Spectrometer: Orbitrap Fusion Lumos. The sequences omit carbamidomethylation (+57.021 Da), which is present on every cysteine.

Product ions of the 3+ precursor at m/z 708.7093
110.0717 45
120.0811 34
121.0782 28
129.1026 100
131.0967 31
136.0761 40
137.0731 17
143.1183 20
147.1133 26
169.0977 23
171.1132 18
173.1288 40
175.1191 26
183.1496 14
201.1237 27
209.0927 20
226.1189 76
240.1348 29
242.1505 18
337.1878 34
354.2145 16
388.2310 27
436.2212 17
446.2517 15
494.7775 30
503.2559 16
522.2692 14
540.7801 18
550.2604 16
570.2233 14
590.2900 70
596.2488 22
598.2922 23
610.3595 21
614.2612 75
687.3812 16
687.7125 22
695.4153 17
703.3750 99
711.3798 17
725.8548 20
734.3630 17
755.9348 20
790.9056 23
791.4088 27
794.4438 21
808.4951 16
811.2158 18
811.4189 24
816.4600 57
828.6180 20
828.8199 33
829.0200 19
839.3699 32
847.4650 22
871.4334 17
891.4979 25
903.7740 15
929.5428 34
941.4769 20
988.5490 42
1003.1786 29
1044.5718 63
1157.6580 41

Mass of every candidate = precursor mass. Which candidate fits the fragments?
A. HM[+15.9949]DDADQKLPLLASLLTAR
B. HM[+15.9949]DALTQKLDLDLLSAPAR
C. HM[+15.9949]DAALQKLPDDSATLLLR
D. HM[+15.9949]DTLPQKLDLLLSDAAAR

HM[+15.9949]DTLPQKLDLLLSDAAAR, labeled D. Matched b and y ions: 1 for A, 2 for B, 1 for C and 15 for D.

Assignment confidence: 99%
Assigned peaks: {"y1": 175.1191, "y4": 388.2310, "y5": 503.2559, "y6": 590.2900, "y7": 703.3750, "y8": 816.4600, "y9": 929.5428, "y10": 1044.5718, "y11": 1157.6580, "y14^2": 755.9348, "b5": 614.2612, "b7": 839.3699, "b9^2": 540.7801, "b10^2": 598.2922, "b12^2": 711.3798, "b5-CH4SO": 550.2604, "b5-H2O": 596.2488, "parent-CH4SO^3": 687.3812, "int. PQK": 354.2145, "int. PQKLDL": 695.4153, "immonium H": 110.0717, "parent-CH4SO^3 13C": 687.7125}